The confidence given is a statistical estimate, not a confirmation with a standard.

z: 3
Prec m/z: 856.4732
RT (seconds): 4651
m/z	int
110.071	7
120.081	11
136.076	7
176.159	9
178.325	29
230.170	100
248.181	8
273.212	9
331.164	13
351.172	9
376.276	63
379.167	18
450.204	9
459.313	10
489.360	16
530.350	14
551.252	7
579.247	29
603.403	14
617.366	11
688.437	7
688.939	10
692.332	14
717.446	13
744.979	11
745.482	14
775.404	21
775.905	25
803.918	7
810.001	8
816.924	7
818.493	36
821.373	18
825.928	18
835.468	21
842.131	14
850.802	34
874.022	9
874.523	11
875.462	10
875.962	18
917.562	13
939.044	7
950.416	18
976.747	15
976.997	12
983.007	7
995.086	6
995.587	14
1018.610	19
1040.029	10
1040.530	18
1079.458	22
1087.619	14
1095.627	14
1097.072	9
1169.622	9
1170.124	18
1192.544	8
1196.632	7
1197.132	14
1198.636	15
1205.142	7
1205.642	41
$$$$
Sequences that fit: {"(tmt)-C(mmts)AELEEELK(tmt)TVTNNLK(tmt)": "99%"}
Modified residues: a TMT 6/10/11-plex tag on the N-terminus, methylthio (MMTS) blocking on C1, a TMT 6/10/11-plex tag on K9 and a TMT 6/10/11-plex tag on K16 | Elemental formula: C102[13C]12H194N23[15N]3O35S2 | Calculated mass: 2566.3955 Da | Share of listed intensity explained: 66% | Cleavages seen: 15 of 15 | From protein: Tropomyosin alpha-1 chain (Tpm1, P58771) | Residues: 190-205 | Taxon: Mus musculus
Annotation: 230.17 -> intact tag, 376.28 -> y1, 818.49 -> y5, 850.80 -> parent-NH3^3, 579.25 -> b3, 775.91 -> b9^2 M+1, 1079.46 -> b7, 775.40 -> b9^2, 1018.61 -> y7, 821.37 -> b5, 875.96 -> b11^2 M+1, 1040.53 -> b14^2 M+1, 950.42 -> b6, 825.93 -> b10^2, 379.17 -> b1, 489.36 -> y2, 995.59 -> y13^2 M+1, 745.48 -> y9^2 M+1, 603.40 -> y3, 692.33 -> b4, 717.45 -> y4, 917.56 -> y6, 744.98 -> y9^2, 874.52 -> y11^2 M+1, 459.31 -> internal K(tmt)T, 688.94 -> y8^2 M+1, 875.46 -> b11^2, 1040.03 -> b14^2, 351.17 -> a1, 874.02 -> y11^2, 450.20 -> b2, 1192.54 -> b8, 551.25 -> a3, 983.01 -> b13^2, 816.92 -> b10-H2O^2, 688.44 -> y8^2, 995.09 -> y13^2

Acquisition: Organism of origin: Mus musculus. The sample: strain: C57BL/6J; material: quadriceps muscle; extract: TiO2 phosphopeptide enrichment (acetyl-lysine flow-through); sex: male; mixed groups: young, aged, aged + Corylin, pooled reference. Protein cleavage by trypsin. MS used: Orbitrap Fusion Lumos.